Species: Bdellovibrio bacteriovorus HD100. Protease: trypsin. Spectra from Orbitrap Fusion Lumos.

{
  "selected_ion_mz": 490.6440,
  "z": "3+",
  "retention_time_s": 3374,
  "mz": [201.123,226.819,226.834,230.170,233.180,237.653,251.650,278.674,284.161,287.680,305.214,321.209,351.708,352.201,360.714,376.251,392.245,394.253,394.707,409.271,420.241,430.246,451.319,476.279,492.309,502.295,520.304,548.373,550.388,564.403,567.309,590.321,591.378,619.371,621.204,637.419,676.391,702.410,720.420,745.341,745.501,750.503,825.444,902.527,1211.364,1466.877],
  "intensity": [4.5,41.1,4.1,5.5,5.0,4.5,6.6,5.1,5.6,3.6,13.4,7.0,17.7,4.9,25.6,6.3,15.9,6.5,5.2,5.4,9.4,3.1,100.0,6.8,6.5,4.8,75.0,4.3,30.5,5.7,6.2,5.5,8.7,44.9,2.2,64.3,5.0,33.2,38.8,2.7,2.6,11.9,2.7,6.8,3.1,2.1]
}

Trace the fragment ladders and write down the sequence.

For the precursor at m/z 490.6440 in charge state 3+, the neutral mass is 1468.910 Da.

The y series goes from the C-terminus, and its starting value is water plus a proton (19.018):
y1 451.319: +432.301 = K(+304.21)
y2 550.388: +99.069 = V
y3 637.419: +87.031 = S
y4 750.503: +113.084 = L/I
The gap from the last y ion to the whole peptide (MH+) is 719.41, which corresponds to a gap, left open

b series, N-terminal residue first, counted from a proton (1.007):
b1 392.245: +391.238 = S with the terminal +304.21
b2 520.304: +128.059 = Q
b3 619.371: +99.067 = V
b4 720.420: +101.049 = T

The peptide (tmtpro)-SQVTISVK(tmtpro) is the match, with a theoretical mass of 1468.911 Da. The ladders do not distinguish L from I.

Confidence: near certain
Fragment assignments:
int(VT)	201.123
tag ion	305.214
b1	392.245
y1	451.319
a2	492.309
b2-H2O	502.295
b2	520.304
y2	550.388
a3	591.378
b3	619.371
y3	637.419
b4-H2O	702.410
b4	720.420
y4	750.503
b6-H2O	902.527